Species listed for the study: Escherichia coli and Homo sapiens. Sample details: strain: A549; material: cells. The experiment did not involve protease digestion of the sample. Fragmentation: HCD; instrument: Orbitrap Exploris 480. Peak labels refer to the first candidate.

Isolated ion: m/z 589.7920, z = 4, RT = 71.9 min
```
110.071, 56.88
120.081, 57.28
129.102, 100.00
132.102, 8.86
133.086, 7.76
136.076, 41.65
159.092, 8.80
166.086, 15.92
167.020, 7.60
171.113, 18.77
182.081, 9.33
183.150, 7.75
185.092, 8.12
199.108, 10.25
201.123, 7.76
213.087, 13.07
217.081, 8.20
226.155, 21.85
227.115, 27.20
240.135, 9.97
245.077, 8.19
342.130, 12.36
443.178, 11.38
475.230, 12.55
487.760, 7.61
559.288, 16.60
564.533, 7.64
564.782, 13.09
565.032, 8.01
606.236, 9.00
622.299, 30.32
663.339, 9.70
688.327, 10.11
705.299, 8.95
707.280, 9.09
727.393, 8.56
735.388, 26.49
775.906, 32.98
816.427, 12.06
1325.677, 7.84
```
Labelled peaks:
imm. F	120.081
imm. H	110.071
imm. Y	136.076
y13^2	775.906
y5	622.299
y2	227.115
y6	735.388
int(PK)	226.155
a2	171.113
int(PKAFD)	559.288
y19^4 M+1	564.782
int(PD)	213.087
y4	475.230
int(PDE)	342.130
y14-H2O^2	816.427
b4	443.178
b2	199.108
int(PKAFDE)	688.327
y11^2	663.339
int(DE-CO)	217.081
int(DE)	245.077
int(PD-CO)	185.092
y19^4 M+2	565.032
y19^4	564.533
y8-H2O^2	487.760
Candidate: TPDETYVPKAFDEKLFTFHA (prob. 90%)
Formula: C111H158N24O33 | Precursor mass error: -1.4 ppm | Intensity explained: 68% | Backbone bonds with an ion: 9 of 19 | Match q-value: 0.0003